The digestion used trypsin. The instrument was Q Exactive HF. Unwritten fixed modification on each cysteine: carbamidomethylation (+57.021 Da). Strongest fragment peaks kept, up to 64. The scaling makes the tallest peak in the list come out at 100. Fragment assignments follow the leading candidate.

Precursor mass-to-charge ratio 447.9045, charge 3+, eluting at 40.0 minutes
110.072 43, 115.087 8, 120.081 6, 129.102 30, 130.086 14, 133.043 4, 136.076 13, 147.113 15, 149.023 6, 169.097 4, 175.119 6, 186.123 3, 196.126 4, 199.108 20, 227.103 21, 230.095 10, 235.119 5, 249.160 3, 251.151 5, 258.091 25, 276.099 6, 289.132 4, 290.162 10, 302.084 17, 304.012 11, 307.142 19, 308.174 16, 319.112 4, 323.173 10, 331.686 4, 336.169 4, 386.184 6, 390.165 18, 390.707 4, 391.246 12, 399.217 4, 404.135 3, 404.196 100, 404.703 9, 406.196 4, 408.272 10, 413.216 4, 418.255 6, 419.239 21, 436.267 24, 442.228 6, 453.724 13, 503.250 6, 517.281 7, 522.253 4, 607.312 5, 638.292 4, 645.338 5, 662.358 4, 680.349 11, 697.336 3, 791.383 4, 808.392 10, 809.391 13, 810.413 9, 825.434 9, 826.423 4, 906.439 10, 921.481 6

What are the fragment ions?
147.11 y1 +K, 307.14 y2 +C, 404.20 y3 +P, 517.28 y4 +I, 680.35 y5 +Y, 809.39 y6 +E, 906.44 y7 +P, 453.72 y7^2, 522.25 y8^2 +H, 607.31 y10^2 +GI, 186.12 b2 +KG, 436.27 b4 +IH, 662.36 b6 +PE, 331.69 b6^2, 825.43 b7 +Y, 413.22 b7^2, 129.10 y1-18, 130.09 y1-17, 289.13 y2-18, 386.18 y3-18, 791.38 y6-18, 169.10 b2-17, 418.26 b4-18, 419.24 b4-17, 645.34 b6-17, 323.17 b6-17^2, 808.39 b7-17, 404.70 b7-17^2, 921.48 b8-17, 408.27 a4, 442.23 parent-17^3, 199.11 internal-PE-28, 227.10 internal-PE, 230.10 internal-PC-28, 235.12 internal-HP, 251.15 internal-IH, 258.09 internal-PC, 308.17 internal-GIH, 390.17 internal-PEY, 406.20 internal-EYI, 503.25 internal-PEYI, 110.07 H immonium, 133.04 C(cam) immonium, 136.08 Y immonium

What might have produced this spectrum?
KGIHPEYIPCK
ID confidence: 99%

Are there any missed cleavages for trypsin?
Cleavage was missed after K1, for a total of 1.

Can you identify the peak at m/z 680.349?
m/z 680.349, ion y5, the last 5 residues (YIPCK), charge 1+.

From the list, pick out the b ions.
b2, b4, b6 and b7.